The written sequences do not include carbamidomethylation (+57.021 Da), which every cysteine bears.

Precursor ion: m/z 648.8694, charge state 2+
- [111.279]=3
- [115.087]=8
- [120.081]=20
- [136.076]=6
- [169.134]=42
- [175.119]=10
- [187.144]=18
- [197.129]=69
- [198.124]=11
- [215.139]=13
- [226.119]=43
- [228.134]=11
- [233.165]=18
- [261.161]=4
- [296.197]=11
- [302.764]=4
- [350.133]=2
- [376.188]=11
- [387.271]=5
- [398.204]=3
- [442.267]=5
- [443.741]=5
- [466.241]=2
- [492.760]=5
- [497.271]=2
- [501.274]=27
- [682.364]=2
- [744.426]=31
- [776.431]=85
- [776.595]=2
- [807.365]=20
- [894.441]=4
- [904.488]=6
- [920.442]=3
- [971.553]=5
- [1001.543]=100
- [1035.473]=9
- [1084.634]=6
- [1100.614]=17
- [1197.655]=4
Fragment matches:
- 175.119: y1 +R
- 387.271: y3 +VI
- 776.431: y6 +PYE
- 904.488: y7 +Q
- 1001.543: y8 +P
- 501.274: y8²⁺
- 1100.614: y9 +V
- 1197.655: y10 +P
- 197.129: b2 +VP
- 296.197: b3 +V
- 443.741: y7-H2O²⁺
- 492.760: y8-NH3²⁺
- 169.134: a2
- 198.124: PQ-CO internal
- 226.119: PQ internal
- 136.076: imm Y
Rank 1: VPVPQPYEVIR - 0.99
Chemical formula: C61H97N15O16
Precursor error: +0.4 ppm
Explained intensity: 68%
Protein match: HL02234p (Vajk3, Q9V3Z9)
Neutral mass: 1295.724 Da
Stretches of unproven order: P6-E8, V9-I10

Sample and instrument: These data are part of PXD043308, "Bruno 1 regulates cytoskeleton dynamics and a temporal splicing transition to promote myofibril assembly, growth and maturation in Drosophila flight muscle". The sample under study is from Drosophila melanogaster. Recorded for this sample: material: flight muscle. The protease here was trypsin. Data were collected with HCD fragmentation on Q Exactive HF.